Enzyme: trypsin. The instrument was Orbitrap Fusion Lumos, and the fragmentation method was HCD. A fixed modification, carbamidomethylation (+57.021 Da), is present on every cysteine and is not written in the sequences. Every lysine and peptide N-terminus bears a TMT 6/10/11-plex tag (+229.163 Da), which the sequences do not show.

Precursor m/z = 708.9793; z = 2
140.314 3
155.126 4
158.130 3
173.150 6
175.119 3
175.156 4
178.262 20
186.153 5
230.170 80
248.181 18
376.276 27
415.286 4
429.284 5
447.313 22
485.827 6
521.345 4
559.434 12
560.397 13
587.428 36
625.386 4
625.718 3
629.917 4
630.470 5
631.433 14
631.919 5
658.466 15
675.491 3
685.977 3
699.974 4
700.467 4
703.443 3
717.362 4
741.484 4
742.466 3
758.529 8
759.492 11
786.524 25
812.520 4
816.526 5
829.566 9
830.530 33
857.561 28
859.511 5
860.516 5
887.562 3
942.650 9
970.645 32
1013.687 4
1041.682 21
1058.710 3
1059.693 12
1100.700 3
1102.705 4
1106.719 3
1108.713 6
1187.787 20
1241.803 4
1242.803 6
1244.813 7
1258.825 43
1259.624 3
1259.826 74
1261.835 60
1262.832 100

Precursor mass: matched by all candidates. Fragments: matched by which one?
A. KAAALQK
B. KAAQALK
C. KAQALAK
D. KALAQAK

Answer C: KAQALAK.

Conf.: 0.99
Identified fragments: 230.170 -> tag ion, 376.276 -> y1, 429.284 -> b4²⁺, 447.313 -> y2, 485.827 -> b5²⁺, 521.345 -> b6²⁺, 559.434 -> a1, 560.397 -> y3, 587.428 -> b1, 630.470 -> a2, 631.433 -> y4, 658.466 -> b2, 699.974 -> parent-H2O²⁺, 700.467 -> parent-NH3²⁺, 742.466 -> y5-NH3, 758.529 -> a3, 759.492 -> y5, 786.524 -> b3, 829.566 -> a4, 830.530 -> y6, 857.561 -> b4, 942.650 -> a5, 970.645 -> b5, 1013.687 -> a6, 1041.682 -> b6